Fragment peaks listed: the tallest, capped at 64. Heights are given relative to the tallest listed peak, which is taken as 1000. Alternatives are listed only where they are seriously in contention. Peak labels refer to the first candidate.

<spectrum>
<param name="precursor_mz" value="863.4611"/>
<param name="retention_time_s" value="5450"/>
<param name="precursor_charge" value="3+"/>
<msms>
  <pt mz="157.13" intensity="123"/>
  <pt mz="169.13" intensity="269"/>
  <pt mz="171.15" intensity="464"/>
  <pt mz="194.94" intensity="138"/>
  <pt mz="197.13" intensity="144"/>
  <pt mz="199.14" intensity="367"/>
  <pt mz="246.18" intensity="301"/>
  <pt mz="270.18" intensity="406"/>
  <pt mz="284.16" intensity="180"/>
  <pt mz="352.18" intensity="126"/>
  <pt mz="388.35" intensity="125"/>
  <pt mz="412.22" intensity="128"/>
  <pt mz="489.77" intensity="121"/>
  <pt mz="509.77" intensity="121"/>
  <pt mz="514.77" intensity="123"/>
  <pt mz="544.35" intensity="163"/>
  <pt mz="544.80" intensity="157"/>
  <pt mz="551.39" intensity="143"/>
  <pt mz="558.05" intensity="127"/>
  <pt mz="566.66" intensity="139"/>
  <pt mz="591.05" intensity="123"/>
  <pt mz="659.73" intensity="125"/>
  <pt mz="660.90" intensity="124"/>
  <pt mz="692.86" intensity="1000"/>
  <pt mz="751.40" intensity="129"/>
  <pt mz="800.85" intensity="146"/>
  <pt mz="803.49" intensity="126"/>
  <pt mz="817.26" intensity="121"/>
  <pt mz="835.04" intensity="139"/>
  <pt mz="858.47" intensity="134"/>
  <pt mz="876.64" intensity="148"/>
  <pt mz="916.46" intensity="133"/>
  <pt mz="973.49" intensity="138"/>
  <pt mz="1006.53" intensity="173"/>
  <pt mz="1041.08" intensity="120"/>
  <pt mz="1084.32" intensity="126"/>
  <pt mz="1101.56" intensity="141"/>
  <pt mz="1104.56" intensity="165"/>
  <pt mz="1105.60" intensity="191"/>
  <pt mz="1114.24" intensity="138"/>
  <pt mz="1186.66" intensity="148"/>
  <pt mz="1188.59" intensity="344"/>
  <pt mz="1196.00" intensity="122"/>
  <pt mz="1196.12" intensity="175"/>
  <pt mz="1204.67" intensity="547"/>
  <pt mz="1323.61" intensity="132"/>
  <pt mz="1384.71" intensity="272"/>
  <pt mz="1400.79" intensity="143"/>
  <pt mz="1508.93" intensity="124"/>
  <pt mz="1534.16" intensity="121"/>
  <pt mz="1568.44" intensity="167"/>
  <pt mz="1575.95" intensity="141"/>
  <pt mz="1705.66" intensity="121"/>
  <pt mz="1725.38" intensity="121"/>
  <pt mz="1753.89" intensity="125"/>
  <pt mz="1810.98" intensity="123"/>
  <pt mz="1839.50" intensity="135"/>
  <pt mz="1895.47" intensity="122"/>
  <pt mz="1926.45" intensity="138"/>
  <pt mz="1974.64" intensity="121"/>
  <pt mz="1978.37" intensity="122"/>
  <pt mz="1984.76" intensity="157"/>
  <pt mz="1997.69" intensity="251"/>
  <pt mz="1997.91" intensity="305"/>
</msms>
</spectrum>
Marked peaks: 246.18 is y2 +VK, 544.35 is y5 +NAI, 858.47 is y8 +EAN, 973.49 is y9 +D, 1101.56 is y10 +Q, 1188.59 is y11 +S, 1384.71 is y13 +PV, 692.86 is y13++, 199.14 is b2 +VV, 270.18 is b3 +A, 1105.60 is b11, 1204.67 is b12 +V, 1400.79 is b14 +PV, 1186.66 is b12-H2O, 171.15 is a2, 169.13 is internal VP-CO, 197.13 is internal VP, 284.16 is internal SVP, 412.22 is internal PVSQ
Top hit: VVAIGNIVHDSVPVSQDEANNAIVK [90%]
Modifications: none
Elemental formula: C112H186N32O38
Mass error: +0.3 ppm
Explained intensity: 47%
Precursor neutral mass: 2587.361 Da
Residues the ladder does not order: I4-S11, P13-V14, E18-N20, N21-I23, V24-K25

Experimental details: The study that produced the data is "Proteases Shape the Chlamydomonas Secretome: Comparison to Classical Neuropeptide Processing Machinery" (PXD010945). The material is from Chlamydomonas reinhardtii. Experimental condition: material: soluble secretome of mating gametes; extract: SDS-PAGE gel slice, tryptic digest. Digestion enzyme: trypsin. MS instrument: Orbitrap Fusion.